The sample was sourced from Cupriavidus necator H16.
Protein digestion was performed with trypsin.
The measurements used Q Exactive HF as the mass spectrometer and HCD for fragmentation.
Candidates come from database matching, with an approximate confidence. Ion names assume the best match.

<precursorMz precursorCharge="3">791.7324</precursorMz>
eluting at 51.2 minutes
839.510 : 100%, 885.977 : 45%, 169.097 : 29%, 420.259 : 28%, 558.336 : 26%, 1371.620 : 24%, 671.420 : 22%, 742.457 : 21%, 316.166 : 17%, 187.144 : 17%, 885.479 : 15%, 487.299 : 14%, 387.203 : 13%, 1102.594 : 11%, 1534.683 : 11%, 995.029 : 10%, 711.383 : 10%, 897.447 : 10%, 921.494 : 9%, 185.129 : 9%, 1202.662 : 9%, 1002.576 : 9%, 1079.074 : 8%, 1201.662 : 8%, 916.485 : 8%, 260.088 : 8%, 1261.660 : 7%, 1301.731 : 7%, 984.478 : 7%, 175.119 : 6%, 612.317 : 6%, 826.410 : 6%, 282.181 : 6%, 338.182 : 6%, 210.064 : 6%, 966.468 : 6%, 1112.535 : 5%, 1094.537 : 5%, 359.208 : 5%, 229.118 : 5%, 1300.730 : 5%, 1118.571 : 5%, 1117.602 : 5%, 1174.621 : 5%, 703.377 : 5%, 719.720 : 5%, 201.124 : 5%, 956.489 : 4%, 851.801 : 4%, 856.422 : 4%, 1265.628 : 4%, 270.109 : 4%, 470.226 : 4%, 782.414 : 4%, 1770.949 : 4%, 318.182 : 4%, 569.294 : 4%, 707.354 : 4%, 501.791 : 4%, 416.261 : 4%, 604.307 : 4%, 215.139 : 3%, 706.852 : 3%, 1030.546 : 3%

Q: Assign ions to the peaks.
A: 169.097 is internal-PA; 175.119 is y1; 185.129 is internal-AL; 201.124 is a2; 229.118 is b2; 260.088 is internal-SGD; 282.181 is internal-PAL; 416.261 is y3; 420.259 is y8²⁺; 487.299 is y4; 501.791 is y9²⁺; 558.336 is y5; 612.317 is b5; 671.420 is y6; 711.383 is b6; 742.457 is y7; 826.410 is b7; 839.510 is y8; 897.447 is b8; 956.489 is a9; 966.468 is b9-H2O; 984.478 is b9; 1002.576 is y9; 1094.537 is b10-H2O; 1112.535 is b10; 1117.602 is y10; 1174.621 is y11; 1261.660 is y12; 1371.620 is b13; 1534.683 is b14

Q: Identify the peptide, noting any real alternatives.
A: LDFVHVDASQSGDYPALAAQLR
Match confidence: confident
Not ruled out: n/a

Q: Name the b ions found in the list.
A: b2, b5, b6, b7, b8, b9, b10, b13 and b14.

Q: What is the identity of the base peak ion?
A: m/z 839.510, ion y8, the last 8 residues (PALAAQLR), charge 1+.